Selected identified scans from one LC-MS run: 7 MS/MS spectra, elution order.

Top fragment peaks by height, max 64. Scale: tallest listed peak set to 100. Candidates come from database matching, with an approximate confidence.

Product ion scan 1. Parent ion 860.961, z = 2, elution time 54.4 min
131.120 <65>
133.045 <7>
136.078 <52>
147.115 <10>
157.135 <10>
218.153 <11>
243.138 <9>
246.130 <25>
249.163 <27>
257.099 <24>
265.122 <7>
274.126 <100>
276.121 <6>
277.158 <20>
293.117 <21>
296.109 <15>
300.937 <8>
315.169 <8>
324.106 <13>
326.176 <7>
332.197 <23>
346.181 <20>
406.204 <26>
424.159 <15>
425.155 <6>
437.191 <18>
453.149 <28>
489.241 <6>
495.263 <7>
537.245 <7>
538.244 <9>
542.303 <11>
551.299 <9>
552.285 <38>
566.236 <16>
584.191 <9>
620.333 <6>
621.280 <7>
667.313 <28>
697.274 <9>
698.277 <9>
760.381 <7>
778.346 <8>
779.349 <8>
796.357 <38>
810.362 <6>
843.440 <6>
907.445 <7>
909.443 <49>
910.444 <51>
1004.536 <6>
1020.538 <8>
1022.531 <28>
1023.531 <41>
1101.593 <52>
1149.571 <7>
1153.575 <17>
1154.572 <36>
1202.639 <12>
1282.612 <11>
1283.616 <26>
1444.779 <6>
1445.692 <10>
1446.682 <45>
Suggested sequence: YIELTPTGELDLASAK (confidence 90%)
Elemental formula: C77H125N17O27 | Protein match: Cysteine desulfurase (MX635_10145, A0AAW8RCB9)
Fragment annotation:
131.120 <65> ?
133.045 <7> ?
136.078 <52> imm(Y)
147.115 <10> y1
157.135 <10> ?
218.153 <11> y2
243.138 <9> ?
246.130 <25> ?
249.163 <27> a2
257.099 <24> ?
265.122 <7> ?
274.126 <100> ?
276.121 <6> ?
277.158 <20> b2
293.117 <21> ?
296.109 <15> ?
300.937 <8> ?
315.169 <8> ?
324.106 <13> ?
326.176 <7> ?
332.197 <23> ?
346.181 <20> ?
406.204 <26> b3
424.159 <15> ?
425.155 <6> ?
437.191 <18> ?
453.149 <28> ?
489.241 <6> ?
495.263 <7> ?
537.245 <7> ?
538.244 <9> ?
542.303 <11> y11-18(2+)
551.299 <9> y11(2+)
552.285 <38> ?
566.236 <16> ?
584.191 <9> ?
620.333 <6> b5
621.280 <7> ?
667.313 <28> ?
697.274 <9> ?
698.277 <9> ?
760.381 <7> ?
778.346 <8> ?
779.349 <8> ?
796.357 <38> ?
810.362 <6> ?
843.440 <6> ?
907.445 <7> ?
909.443 <49> ?
910.444 <51> ?
1004.536 <6> y10
1020.538 <8> ?
1022.531 <28> ?
1023.531 <41> ?
1101.593 <52> y11
1149.571 <7> ?
1153.575 <17> ?
1154.572 <36> ?
1202.639 <12> y12
1282.612 <11> ?
1283.616 <26> ?
1444.779 <6> y14
1445.692 <10> ?
1446.682 <45> ?
Another precursor seems to contribute: LGASELEIFAM[Oxidation]PNSPK/2 at m/z 860.45, with y7 760.381, y8 907.445, y9 1020.538, y10 1149.571

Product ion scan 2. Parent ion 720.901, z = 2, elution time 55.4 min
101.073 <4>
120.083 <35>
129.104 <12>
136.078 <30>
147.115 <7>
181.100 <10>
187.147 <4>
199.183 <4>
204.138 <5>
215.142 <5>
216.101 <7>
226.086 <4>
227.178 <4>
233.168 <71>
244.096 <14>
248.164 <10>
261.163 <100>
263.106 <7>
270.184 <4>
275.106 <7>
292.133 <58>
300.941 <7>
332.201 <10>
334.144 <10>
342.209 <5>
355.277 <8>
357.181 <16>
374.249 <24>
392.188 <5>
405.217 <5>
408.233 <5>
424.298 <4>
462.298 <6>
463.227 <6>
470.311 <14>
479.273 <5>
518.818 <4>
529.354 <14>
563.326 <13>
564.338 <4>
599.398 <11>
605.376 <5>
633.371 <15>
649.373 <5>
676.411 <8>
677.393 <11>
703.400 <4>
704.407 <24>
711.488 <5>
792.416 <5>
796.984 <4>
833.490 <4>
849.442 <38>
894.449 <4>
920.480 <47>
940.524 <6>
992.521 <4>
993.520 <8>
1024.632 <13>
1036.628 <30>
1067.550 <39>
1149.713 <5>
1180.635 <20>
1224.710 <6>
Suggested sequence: LFLFAGDSQTITK (confidence 99%)
Elemental formula: C67H105N15O20 | Protein match: DNA polymerase III subunit delta (CKN69_11130, A0A7Z8CYI0)
Fragment annotation:
101.073 <4> imm(Q)
120.083 <35> imm(F)
129.104 <12> y1-18
136.078 <30> ?
147.115 <7> y1
181.100 <10> ?
187.147 <4> internal TI-28
199.183 <4> ?
204.138 <5> ?
215.142 <5> internal TI
216.101 <7> internal SQ
226.086 <4> ?
227.178 <4> ?
233.168 <71> a2
244.096 <14> internal AGD
248.164 <10> y2
261.163 <100> b2
263.106 <7> ?
270.184 <4> ?
275.106 <7> ?
292.133 <58> ?
300.941 <7> ?
332.201 <10> internal LFA
334.144 <10> ?
342.209 <5> ?
355.277 <8> ?
357.181 <16> ?
374.249 <24> b3
392.188 <5> ?
405.217 <5> ?
408.233 <5> internal FLF
424.298 <4> ?
462.298 <6> y4
463.227 <6> ?
470.311 <14> ?
479.273 <5> internal FLFA
518.818 <4> ?
529.354 <14> ?
563.326 <13> ?
564.338 <4> ?
599.398 <11> ?
605.376 <5> ?
633.371 <15> ?
649.373 <5> b6
676.411 <8> ?
677.393 <11> y6
703.400 <4> ?
704.407 <24> ?
711.488 <5> ?
792.416 <5> y7
796.984 <4> ?
833.490 <4> ?
849.442 <38> y8
894.449 <4> ?
920.480 <47> y9
940.524 <6> ?
992.521 <4> ?
993.520 <8> ?
1024.632 <13> ?
1036.628 <30> ?
1067.550 <39> y10
1149.713 <5> ?
1180.635 <20> y11
1224.710 <6> ?

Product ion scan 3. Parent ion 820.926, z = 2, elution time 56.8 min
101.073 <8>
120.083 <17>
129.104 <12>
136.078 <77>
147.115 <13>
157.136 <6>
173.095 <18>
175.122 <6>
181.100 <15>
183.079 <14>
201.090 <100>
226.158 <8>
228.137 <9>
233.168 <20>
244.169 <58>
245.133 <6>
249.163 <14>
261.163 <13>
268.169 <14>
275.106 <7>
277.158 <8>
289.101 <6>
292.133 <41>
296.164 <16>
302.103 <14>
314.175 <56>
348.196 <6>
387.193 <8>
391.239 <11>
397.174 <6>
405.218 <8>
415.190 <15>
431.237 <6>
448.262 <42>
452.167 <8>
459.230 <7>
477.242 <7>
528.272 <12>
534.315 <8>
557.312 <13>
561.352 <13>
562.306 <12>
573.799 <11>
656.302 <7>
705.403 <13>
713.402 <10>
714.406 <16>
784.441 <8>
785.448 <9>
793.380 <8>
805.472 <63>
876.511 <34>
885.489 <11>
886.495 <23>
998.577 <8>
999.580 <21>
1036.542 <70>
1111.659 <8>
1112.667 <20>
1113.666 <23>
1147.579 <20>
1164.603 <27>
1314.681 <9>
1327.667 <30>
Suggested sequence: EAIYQC[Carbamidomethyl]APFIGFPK (confidence 99%)
Elemental formula: C78H113N17O20S
Fragment annotation:
101.073 <8> imm(Q)
120.083 <17> imm(F)
129.104 <12> y1-18
136.078 <77> imm(Y)
147.115 <13> y1
157.136 <6> ?
173.095 <18> a2
175.122 <6> ?
181.100 <15> ?
183.079 <14> b2-18
201.090 <100> b2
226.158 <8> y2-18
228.137 <9> ?
233.168 <20> internal FI-28
244.169 <58> y2
245.133 <6> internal PF
249.163 <14> internal IY-28
261.163 <13> internal FI
268.169 <14> ?
275.106 <7> ?
277.158 <8> internal IY
289.101 <6> internal QC[Carbamidomethyl]
292.133 <41> internal YQ
296.164 <16> b3-18
302.103 <14> ?
314.175 <56> b3
348.196 <6> internal AIY
387.193 <8> ?
391.239 <11> y3
397.174 <6> ?
405.218 <8> internal IYQ
415.190 <15> ?
431.237 <6> y4-17
448.262 <42> y4
452.167 <8> internal YQC[Carbamidomethyl]
459.230 <7> b4-18
477.242 <7> b4
528.272 <12> ?
534.315 <8> ?
557.312 <13> ?
561.352 <13> y5
562.306 <12> internal PFIGF
573.799 <11> ?
656.302 <7> ?
705.403 <13> ?
713.402 <10> ?
714.406 <16> ?
784.441 <8> ?
785.448 <9> ?
793.380 <8> ?
805.472 <63> y7
876.511 <34> y8
885.489 <11> ?
886.495 <23> ?
998.577 <8> ?
999.580 <21> ?
1036.542 <70> y9
1111.659 <8> ?
1112.667 <20> ?
1113.666 <23> ?
1147.579 <20> y10-17
1164.603 <27> y10
1314.681 <9> ?
1327.667 <30> y11

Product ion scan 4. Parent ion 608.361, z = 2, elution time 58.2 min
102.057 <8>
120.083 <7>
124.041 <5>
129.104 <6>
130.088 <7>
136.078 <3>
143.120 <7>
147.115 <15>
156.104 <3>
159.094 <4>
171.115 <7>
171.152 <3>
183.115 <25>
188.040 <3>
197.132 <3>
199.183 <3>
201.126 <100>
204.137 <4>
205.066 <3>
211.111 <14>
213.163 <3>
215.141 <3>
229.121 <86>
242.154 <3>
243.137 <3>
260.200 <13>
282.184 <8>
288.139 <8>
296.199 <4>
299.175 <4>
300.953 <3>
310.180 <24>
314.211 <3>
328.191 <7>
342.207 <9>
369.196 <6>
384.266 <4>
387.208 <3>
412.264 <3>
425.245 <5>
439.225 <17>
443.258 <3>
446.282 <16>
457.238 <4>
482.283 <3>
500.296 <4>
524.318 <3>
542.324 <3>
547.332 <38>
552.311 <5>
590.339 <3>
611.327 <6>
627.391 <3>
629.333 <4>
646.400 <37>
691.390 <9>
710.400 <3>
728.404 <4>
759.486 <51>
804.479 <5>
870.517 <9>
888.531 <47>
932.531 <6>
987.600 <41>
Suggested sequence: EVVELVTWIK (confidence 99%)
Elemental formula: C58H94N12O16 | Protein match: UDP-N-acetylenolpyruvoylglucosamine reductase (murB, A0A2R8A315)
Fragment annotation:
102.057 <8> a1
120.083 <7> ?
124.041 <5> ?
129.104 <6> y1-18
130.088 <7> y1-17
136.078 <3> ?
143.120 <7> ?
147.115 <15> y1
156.104 <3> ?
159.094 <4> imm(W)
171.115 <7> ?
171.152 <3> ?
183.115 <25> ?
188.040 <3> ?
197.132 <3> ?
199.183 <3> ?
201.126 <100> a2
204.137 <4> ?
205.066 <3> ?
211.111 <14> b2-18
213.163 <3> internal LV
215.141 <3> internal EL-28
229.121 <86> b2
242.154 <3> ?
243.137 <3> internal EL
260.200 <13> y2
282.184 <8> ?
288.139 <8> internal TW
296.199 <4> internal LVT-18
299.175 <4> ?
300.953 <3> ?
310.180 <24> b3-18
314.211 <3> internal LVT
328.191 <7> b3
342.207 <9> internal VEL
369.196 <6> internal VTW-18
384.266 <4> ?
387.208 <3> internal VTW
412.264 <3> ?
425.245 <5> ?
439.225 <17> b4-18
443.258 <3> internal ELVT
446.282 <16> y3
457.238 <4> b4
482.283 <3> ?
500.296 <4> internal LVTW
524.318 <3> ?
542.324 <3> ?
547.332 <38> y4
552.311 <5> b5-18
590.339 <3> ?
611.327 <6> ?
627.391 <3> ?
629.333 <4> ?
646.400 <37> y5
691.390 <9> ?
710.400 <3> ?
728.404 <4> ?
759.486 <51> y6
804.479 <5> ?
870.517 <9> y7-18
888.531 <47> y7
932.531 <6> ?
987.600 <41> y8

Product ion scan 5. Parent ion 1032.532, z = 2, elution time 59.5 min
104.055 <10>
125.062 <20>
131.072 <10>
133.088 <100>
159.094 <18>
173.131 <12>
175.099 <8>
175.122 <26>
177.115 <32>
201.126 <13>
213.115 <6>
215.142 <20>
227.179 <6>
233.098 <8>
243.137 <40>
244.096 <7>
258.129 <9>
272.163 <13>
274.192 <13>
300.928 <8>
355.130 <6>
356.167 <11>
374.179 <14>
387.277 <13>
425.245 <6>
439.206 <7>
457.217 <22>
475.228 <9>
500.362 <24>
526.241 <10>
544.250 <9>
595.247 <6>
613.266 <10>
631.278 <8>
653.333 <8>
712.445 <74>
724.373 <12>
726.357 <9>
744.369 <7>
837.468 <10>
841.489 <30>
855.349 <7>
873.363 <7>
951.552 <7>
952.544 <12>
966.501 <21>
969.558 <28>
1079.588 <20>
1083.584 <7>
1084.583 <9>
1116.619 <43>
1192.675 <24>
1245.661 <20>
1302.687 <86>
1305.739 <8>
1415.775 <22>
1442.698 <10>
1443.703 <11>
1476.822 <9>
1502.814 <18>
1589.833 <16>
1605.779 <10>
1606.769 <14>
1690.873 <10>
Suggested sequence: ELMTSSLGEFQEPDLLVR (confidence 99%)
Elemental formula: C90H146N22O31S | Protein match: Isoprenyl transferase (CKN69_09430, A0A2R7ZZR4)
Fragment annotation:
104.055 <10> imm(M)
125.062 <20> ?
131.072 <10> ?
133.088 <100> ?
159.094 <18> ?
173.131 <12> internal SL-28
175.099 <8> ?
175.122 <26> y1
177.115 <32> ?
201.126 <13> internal SL
213.115 <6> ?
215.142 <20> a2
227.179 <6> internal LL
233.098 <8> internal MT
243.137 <40> b2
244.096 <7> ?
258.129 <9> ?
272.163 <13> ?
274.192 <13> y2
300.928 <8> ?
355.130 <6> ?
356.167 <11> b3-18
374.179 <14> b3
387.277 <13> y3
425.245 <6> ?
439.206 <7> ?
457.217 <22> b4-18
475.228 <9> b4
500.362 <24> y4
526.241 <10> ?
544.250 <9> b5-18
595.247 <6> ?
613.266 <10> ?
631.278 <8> b6-18
653.333 <8> ?
712.445 <74> y6
724.373 <12> ?
726.357 <9> ?
744.369 <7> b7-18
837.468 <10> ?
841.489 <30> y7
855.349 <7> ?
873.363 <7> ?
951.552 <7> ?
952.544 <12> ?
966.501 <21> ?
969.558 <28> y8
1079.588 <20> ?
1083.584 <7> ?
1084.583 <9> ?
1116.619 <43> y9
1192.675 <24> ?
1245.661 <20> y10
1302.687 <86> y11
1305.739 <8> ?
1415.775 <22> y12
1442.698 <10> ?
1443.703 <11> ?
1476.822 <9> ?
1502.814 <18> y13
1589.833 <16> y14
1605.779 <10> ?
1606.769 <14> ?
1690.873 <10> y15

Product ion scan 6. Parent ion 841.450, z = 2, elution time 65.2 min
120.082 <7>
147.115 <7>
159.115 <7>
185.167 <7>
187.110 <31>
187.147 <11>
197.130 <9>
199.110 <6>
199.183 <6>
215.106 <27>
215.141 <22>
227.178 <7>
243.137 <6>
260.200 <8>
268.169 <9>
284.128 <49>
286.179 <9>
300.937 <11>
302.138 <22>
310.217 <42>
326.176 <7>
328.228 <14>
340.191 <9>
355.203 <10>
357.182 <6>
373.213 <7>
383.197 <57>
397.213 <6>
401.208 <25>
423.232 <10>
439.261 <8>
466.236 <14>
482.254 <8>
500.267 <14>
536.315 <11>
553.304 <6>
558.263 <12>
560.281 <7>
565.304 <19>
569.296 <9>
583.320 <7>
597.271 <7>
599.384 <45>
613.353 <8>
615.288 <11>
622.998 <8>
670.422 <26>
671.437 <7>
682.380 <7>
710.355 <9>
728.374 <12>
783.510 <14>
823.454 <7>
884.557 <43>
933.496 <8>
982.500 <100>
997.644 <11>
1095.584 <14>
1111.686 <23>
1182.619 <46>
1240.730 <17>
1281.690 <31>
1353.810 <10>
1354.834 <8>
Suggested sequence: DVSVVSLPSFDLFEK (confidence 99%)
Elemental formula: C78H120N16O25 | Protein match: Transketolase (tkt, A0AAW8R8E8)
Fragment annotation:
120.082 <7> imm(F)
147.115 <7> y1
159.115 <7> ?
185.167 <7> ?
187.110 <31> a2
187.147 <11> ?
197.130 <9> ?
199.110 <6> ?
199.183 <6> ?
215.106 <27> b2
215.141 <22> ?
227.178 <7> ?
243.137 <6> ?
260.200 <8> ?
268.169 <9> internal VSV-18
284.128 <49> b3-18
286.179 <9> internal VSV
300.937 <11> ?
302.138 <22> b3
310.217 <42> ?
326.176 <7> ?
328.228 <14> ?
340.191 <9> ?
355.203 <10> ?
357.182 <6> ?
373.213 <7> a4
383.197 <57> b4-18
397.213 <6> ?
401.208 <25> b4
423.232 <10> y3
439.261 <8> ?
466.236 <14> ?
482.254 <8> ?
500.267 <14> ?
536.315 <11> y4
553.304 <6> ?
558.263 <12> ?
560.281 <7> internal PSFDL
565.304 <19> ?
569.296 <9> b6-18
583.320 <7> ?
597.271 <7> ?
599.384 <45> ?
613.353 <8> ?
615.288 <11> ?
622.998 <8> ?
670.422 <26> ?
671.437 <7> ?
682.380 <7> b7-18
710.355 <9> ?
728.374 <12> ?
783.510 <14> ?
823.454 <7> ?
884.557 <43> ?
933.496 <8> ?
982.500 <100> y8
997.644 <11> ?
1095.584 <14> y9
1111.686 <23> ?
1182.619 <46> y10
1240.730 <17> ?
1281.690 <31> y11
1353.810 <10> ?
1354.834 <8> ?

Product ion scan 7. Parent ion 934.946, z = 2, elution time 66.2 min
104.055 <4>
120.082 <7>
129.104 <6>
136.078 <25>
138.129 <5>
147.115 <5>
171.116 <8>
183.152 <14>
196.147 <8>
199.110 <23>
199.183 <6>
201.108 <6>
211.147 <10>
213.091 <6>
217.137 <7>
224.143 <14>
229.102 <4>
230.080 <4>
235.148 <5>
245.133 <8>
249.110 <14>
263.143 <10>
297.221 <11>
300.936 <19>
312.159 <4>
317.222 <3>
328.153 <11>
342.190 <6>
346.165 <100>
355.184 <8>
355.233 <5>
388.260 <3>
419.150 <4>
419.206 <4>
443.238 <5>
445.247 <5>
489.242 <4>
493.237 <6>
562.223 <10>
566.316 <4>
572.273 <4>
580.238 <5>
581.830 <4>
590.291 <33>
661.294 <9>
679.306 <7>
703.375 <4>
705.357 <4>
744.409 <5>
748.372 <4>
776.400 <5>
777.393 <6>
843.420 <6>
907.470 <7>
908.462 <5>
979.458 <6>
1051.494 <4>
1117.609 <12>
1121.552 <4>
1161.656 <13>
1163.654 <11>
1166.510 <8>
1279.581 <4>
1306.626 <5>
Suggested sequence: ETYADVMQLDIPFPTE (confidence 90%)
Elemental formula: C84H125N17O29S | Protein match: Diaminopimelate decarboxylase (lysA, A0AAW8R6Z7)
Fragment annotation:
104.055 <4> imm(M)
120.082 <7> imm(F)
129.104 <6> ?
136.078 <25> imm(Y)
138.129 <5> ?
147.115 <5> ?
171.116 <8> internal PT-28
183.152 <14> internal IP-28
196.147 <8> ?
199.110 <23> internal PT
199.183 <6> ?
201.108 <6> ?
211.147 <10> internal IP
213.091 <6> b2-18
217.137 <7> internal PF-28
224.143 <14> ?
229.102 <4> ?
230.080 <4> ?
235.148 <5> ?
245.133 <8> internal PF
249.110 <14> y2
263.143 <10> ?
297.221 <11> ?
300.936 <19> ?
312.159 <4> ?
317.222 <3> ?
328.153 <11> y3-18
342.190 <6> ?
346.165 <100> y3
355.184 <8> ?
355.233 <5> ?
388.260 <3> ?
419.150 <4> ?
419.206 <4> ?
443.238 <5> internal PFPT
445.247 <5> ?
489.242 <4> ?
493.237 <6> y4
562.223 <10> b5-18
566.316 <4> ?
572.273 <4> y5-18
580.238 <5> b5
581.830 <4> ?
590.291 <33> y5
661.294 <9> b6-18
679.306 <7> b6
703.375 <4> y6
705.357 <4> ?
744.409 <5> ?
748.372 <4> ?
776.400 <5> ?
777.393 <6> ?
843.420 <6> ?
907.470 <7> ?
908.462 <5> ?
979.458 <6> ?
1051.494 <4> b9
1117.609 <12> ?
1121.552 <4> ?
1161.656 <13> ?
1163.654 <11> ?
1166.510 <8> b10
1279.581 <4> b11
1306.626 <5> ?

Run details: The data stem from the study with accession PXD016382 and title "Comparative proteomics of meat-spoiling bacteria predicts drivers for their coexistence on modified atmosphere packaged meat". Conditions of this sample: material: bacterial cells; medium: meat simulation medium; time: exponential growth phase. Enzymatic digestion was performed using trypsin. Tandem mass spectra were obtained on Q Exactive HF-X by means of HCD fragmentation.